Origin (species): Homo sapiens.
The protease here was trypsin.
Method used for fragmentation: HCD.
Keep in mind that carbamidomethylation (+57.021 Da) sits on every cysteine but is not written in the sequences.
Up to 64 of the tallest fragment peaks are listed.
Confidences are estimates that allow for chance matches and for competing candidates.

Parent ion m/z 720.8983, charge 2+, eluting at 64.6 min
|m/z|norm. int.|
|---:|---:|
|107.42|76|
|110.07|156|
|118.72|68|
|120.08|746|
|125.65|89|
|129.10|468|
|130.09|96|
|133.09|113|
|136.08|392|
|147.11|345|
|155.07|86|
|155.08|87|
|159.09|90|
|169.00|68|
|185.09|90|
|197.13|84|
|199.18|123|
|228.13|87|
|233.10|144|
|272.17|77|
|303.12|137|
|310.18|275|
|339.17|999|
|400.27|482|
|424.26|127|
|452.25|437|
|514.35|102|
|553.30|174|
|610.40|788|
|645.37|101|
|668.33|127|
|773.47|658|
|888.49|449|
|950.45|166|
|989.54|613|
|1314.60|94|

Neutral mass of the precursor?
Take the m/z, subtract 1.00728, multiply what remains by 2, and you get 1439.782 Da.

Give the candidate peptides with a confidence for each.
[Gln->pyro-Glu]-QINLTDYPIPRK
Confidence: confident

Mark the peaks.
339.17 = b3, 610.40 = y5, 773.47 = y6, 989.54 = y8, 400.27 = y3, 129.10 = y1-H2O, 888.49 = y7, 452.25 = b4, 136.08 = Y immonium, 147.11 = y1, 553.30 = b5, 424.26 = a4, 668.33 = b6, 130.09 = y1-NH3, 228.13 = IN internal, 197.13 = a2

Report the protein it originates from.
Transcription factor 20 (TCF20, Q9UGU0), residues 833 to 844.

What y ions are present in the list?
y1, y3, y5, y6, y7 and y8.